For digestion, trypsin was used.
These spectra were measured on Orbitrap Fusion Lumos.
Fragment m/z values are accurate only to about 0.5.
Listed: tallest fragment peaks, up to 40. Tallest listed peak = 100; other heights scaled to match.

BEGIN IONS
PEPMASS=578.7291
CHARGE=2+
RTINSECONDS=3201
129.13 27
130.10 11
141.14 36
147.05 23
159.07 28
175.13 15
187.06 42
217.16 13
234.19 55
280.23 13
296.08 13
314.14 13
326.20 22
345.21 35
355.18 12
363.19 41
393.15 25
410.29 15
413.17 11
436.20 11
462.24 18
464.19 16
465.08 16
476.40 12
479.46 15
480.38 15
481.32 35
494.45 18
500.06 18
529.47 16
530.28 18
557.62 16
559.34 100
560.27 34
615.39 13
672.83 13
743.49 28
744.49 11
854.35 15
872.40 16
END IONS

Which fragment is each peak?
147.05 y1 | 234.19 y2 | 363.19 y3 | 462.24 y4 | 559.34 y5 | 280.23 y5 2+ | 187.06 b2 | 129.13 y1-H2O | 217.16 y2-NH3 | 345.21 y3-H2O | 872.40 y8-H3PO4 | 494.45 y9-H3PO4 2+ | 500.06 b5-H3PO4 | 159.07 a2 | 560.27 y5 isotope

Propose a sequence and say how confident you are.
ADES(ph)DPVESK 0.99

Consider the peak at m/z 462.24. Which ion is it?
At m/z 462.24 the ion is y4, which denotes the last 4 residues (VESK), charge 1+.

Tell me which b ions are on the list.
b2.

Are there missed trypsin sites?
There are none.

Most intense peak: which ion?
Identity of m/z 559.34: y5 - the last 5 residues (PVESK), charge 1+.